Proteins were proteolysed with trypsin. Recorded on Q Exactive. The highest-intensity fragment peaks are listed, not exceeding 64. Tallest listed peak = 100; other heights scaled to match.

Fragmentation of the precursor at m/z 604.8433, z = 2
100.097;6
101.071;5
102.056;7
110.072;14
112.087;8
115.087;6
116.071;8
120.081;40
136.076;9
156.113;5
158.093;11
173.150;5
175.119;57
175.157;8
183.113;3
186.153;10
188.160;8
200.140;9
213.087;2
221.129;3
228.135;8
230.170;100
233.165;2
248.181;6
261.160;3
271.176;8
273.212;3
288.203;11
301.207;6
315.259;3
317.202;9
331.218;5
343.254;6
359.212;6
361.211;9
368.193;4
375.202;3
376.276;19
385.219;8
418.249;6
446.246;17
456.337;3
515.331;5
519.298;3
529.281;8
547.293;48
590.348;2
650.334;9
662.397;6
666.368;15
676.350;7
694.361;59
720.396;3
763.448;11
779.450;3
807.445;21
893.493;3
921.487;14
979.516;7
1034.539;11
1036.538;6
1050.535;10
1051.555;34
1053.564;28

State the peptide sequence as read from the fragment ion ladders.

The precursor appears at m/z 604.8433 with charge 2+; its neutral mass is 1207.672 Da.

y-ion ladder, read starting at the C-terminus, from H2O plus a proton (19.018):
y1 175.119: +156.101 = R
y2 288.203: +113.084 = L/I
y4 515.331: +227.128 = tentatively A + R, or L/I + N, or Q + V, order unknown
y5 662.397: +147.066 = F
y6 763.448: +101.051 = T
MH+ minus the last y ion: 445.23 = tentatively D + T, or E + S, after taking off the terminal +229.16, order unknown

b ions read from the N-terminal end; the starting point is a proton (1.007):
b1 317.202: +316.195 = S with the terminal +229.16
b2 446.246: +129.044 = E
b3 547.293: +101.047 = T
b4 694.361: +147.068 = F
b5 807.445: +113.084 = L/I
b6 921.487: +114.042 = N
From the final b ion to the whole peptide (MH+ minus water): 269.18 = tentatively L/I + R, order unknown

The peptide that matches is [+229.1629]-SETFINLR, with a calculated mass of 1207.676 Da. The steps do not tell L from I, so the letters chosen there are not shown by the ladders.

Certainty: confident, 99%
Annotation: y1 +R (175.119); y2 +L (288.203); y4 +IN (515.331); y5 +F (662.397); y6 +T (763.448); b1 +[+229.1629]-S (317.202); b2 +E (446.246); b3 +T (547.293); b4 +F (694.361); b5 +I (807.445); b6 +N (921.487); y1-17 (158.093); y2-17 (271.176); y3-17 (385.219); b3-18 (529.281); b4-18 (676.350); a2 (418.249); a3 (519.298); a4 (666.368); a5 (779.450); a6 (893.493); int IN-28 (200.140); int IN (228.135); int FI-28 (233.165); int FI (261.160); int FIN (375.202); E immonium (102.056); R-17 immonium (112.087); F immonium (120.081); whole tag (230.170)